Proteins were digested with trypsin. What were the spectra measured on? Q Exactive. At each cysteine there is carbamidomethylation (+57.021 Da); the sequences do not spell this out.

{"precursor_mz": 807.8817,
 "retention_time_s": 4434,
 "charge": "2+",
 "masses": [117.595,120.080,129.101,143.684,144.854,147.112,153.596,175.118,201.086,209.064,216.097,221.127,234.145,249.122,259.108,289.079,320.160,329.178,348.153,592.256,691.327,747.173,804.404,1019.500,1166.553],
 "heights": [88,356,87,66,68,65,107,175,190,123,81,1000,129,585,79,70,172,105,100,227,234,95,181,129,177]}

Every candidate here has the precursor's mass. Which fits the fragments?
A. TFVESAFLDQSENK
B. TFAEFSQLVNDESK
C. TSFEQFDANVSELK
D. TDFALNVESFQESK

B; TFAEFSQLVNDESK.

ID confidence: secure, 99%
Annotated peaks: 120.080: imm F; 129.101: y1-H2O; 147.112: y1; 201.086: int. AE; 216.097: int. SQ; 221.127: a2; 234.145: y2; 249.122: b2; 320.160: b3; 329.178: int. SQL; 348.153: int. FAE; 592.256: y5; 691.327: y6; 804.404: y7; 1019.500: y9; 1166.553: y10